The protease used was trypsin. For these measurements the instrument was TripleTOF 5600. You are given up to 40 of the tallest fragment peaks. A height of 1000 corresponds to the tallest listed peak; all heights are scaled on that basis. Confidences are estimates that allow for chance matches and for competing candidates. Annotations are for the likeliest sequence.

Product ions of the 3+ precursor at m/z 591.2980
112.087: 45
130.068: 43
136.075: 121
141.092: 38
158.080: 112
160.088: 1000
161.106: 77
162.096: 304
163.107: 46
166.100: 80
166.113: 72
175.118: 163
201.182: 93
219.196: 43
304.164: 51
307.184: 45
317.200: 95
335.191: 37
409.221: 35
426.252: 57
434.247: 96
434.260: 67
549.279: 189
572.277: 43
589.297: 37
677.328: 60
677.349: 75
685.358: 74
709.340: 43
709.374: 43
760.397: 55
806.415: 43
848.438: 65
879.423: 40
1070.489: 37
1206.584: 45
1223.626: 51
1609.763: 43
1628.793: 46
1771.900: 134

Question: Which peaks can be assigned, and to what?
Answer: 549.279 -> b2, 175.118 -> y1, 136.075 -> Imm-Y, 677.349 -> b3, 685.358 -> y5-NH3, 166.113 -> y2 2+, 434.260 -> b1, 1206.584 -> y9-NH3, 112.087 -> Imm-R-NH3, 572.277 -> y4-NH3, 1070.489 -> b6, 589.297 -> y4

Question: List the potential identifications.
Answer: (+304.21)-EDQTEYLEERR (near certain)

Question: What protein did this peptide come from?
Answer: Heat shock protein HSP 90-alpha (Hsp90aa1, P07901), residues 192 to 202 (not unique: other genes encoding it, 1).

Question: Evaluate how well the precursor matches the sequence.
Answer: Theory gives m/z 591.2970; the error is then +1.7 ppm.

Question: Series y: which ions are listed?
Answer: y1, y2 and y4.